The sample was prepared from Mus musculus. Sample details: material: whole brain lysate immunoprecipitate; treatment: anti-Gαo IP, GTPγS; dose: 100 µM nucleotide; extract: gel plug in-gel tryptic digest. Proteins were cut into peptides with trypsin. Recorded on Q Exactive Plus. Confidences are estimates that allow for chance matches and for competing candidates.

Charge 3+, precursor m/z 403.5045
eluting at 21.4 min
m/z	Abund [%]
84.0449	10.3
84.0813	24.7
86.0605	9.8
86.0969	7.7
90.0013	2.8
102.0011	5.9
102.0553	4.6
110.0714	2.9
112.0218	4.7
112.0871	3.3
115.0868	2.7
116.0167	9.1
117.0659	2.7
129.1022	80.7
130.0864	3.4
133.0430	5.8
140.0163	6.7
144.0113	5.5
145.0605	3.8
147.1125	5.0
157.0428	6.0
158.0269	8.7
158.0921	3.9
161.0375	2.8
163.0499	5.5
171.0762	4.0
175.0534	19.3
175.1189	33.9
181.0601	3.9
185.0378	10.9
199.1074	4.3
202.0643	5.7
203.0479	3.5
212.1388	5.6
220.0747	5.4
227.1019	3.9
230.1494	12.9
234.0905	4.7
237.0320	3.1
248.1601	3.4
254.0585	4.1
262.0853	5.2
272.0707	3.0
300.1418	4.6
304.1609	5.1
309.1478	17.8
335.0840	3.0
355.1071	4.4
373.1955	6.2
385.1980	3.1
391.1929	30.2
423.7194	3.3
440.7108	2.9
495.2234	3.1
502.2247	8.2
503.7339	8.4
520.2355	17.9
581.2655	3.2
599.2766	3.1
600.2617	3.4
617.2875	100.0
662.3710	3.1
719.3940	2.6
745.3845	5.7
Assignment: (+42.01)-C(+57.02)C(+57.02)TKPESER
Estimated confidence: fairly high
Could also be: none
Mass error: -3.7 ppm
Bonds covered: 8 of 8
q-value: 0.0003
From protein: Albumin (ALB, P02769)
Position in protein: 460-468
Taxon: Bos taurus
Annotated peaks:
  84.0449 immonium E-18
  84.0813 immonium K-17
  102.0553 immonium E
  112.0871 immonium R-17
  133.0430 immonium C(cam)
  158.0921 y1-17
  175.0534 a1
  175.1189 y1
  199.1074 internal PE-28
  203.0479 b1
  212.1388 internal TK-18
  227.1019 internal PE
  230.1494 internal TK
  234.0905 internal C(+57.02)T-28
  262.0853 internal C(+57.02)T
  300.1418 y5-18^2
  304.1609 y2
  309.1478 y5^2
  335.0840 a2
  373.1955 y6^2
  391.1929 y3
  423.7194 y7^2
  495.2234 y8-17^2
  502.2247 y4-18
  503.7339 y8^2
  520.2355 y4
  599.2766 y5-18
  600.2617 y5-17
  617.2875 y5
  745.3845 y6